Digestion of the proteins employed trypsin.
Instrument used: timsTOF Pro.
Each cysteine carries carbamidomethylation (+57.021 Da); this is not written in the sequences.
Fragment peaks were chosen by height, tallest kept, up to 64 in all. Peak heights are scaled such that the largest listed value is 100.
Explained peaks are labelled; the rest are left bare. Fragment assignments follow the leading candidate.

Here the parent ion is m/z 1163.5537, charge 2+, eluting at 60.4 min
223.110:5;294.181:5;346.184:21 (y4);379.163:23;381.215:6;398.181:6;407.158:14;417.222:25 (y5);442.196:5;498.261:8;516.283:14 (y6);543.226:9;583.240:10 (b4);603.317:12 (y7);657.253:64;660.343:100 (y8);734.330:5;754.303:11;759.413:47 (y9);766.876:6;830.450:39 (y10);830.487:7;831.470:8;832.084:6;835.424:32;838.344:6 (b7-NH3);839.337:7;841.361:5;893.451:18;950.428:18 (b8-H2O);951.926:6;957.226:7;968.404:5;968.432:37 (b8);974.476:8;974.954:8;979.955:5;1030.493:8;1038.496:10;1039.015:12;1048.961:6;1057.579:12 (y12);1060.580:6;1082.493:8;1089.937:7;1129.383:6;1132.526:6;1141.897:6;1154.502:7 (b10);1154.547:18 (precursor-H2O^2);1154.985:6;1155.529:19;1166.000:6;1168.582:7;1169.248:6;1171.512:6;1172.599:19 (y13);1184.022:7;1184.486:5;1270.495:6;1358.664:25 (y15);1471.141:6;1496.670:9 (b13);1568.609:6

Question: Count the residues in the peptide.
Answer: Number of residues: 23.

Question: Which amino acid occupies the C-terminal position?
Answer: Arginine [R].

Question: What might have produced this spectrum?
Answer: QYQYNSALGEDQVAVGSVAGGGR [firm]

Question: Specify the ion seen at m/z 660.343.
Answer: The peak at m/z 660.343 is assigned to y8, which represents the last 8 residues (GSVAGGGR), charge 1+.

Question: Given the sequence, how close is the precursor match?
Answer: From the calculated m/z, 1163.5566, an error of -2.5 ppm follows.

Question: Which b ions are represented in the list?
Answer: b4, b8, b10 and b13.

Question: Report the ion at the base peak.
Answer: Peak m/z 660.343 -> y8: the last 8 residues (GSVAGGGR), charge 1+.